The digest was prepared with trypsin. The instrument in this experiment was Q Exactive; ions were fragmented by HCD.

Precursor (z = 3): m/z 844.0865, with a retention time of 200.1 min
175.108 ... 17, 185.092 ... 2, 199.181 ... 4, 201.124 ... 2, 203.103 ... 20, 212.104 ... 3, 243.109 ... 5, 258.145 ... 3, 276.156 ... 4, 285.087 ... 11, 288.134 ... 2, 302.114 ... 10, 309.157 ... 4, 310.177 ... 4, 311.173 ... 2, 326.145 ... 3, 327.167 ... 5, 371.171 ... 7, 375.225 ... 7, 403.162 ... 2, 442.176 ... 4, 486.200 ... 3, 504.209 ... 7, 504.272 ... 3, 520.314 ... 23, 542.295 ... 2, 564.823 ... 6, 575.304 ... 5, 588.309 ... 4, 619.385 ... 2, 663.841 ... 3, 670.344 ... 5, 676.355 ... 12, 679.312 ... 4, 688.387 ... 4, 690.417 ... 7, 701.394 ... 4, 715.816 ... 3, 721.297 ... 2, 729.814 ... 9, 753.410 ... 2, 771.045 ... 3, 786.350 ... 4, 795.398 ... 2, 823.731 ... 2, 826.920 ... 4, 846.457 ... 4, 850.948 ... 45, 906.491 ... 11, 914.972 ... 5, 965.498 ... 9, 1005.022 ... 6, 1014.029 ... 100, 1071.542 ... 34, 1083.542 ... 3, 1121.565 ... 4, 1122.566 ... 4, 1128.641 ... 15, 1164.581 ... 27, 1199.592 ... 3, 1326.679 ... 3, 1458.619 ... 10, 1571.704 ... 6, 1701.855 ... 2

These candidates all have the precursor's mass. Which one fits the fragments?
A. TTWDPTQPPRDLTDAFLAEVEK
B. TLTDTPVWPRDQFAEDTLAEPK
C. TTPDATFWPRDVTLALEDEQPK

Pick A, TTWDPTQPPRDLTDAFLAEVEK. b and y ions with a match: 15 for A, 0 for B and 2 for C.

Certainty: 99%
Fragment ions: 175.108 is a2 | 185.092 is b2-H2O | 203.103 is b2 | 258.145 is y2-H2O | 276.156 is y2 | 288.134 is internal TW | 302.114 is internal WD | 309.157 is internal PTQ-H2O | 327.167 is internal PTQ | 371.171 is b3-H2O | 375.225 is y3 | 403.162 is internal TWD | 486.200 is b4-H2O | 504.209 is b4 | 504.272 is y4 | 575.304 is y5 | 688.387 is y6 | 850.948 is y15²⁺ | 906.491 is y8 | 914.972 is y16²⁺ | 965.498 is y17²⁺ | 1005.022 is y18-H2O²⁺ | 1014.029 is y18²⁺ | 1071.542 is y19²⁺ | 1122.566 is y10 | 1164.581 is y20²⁺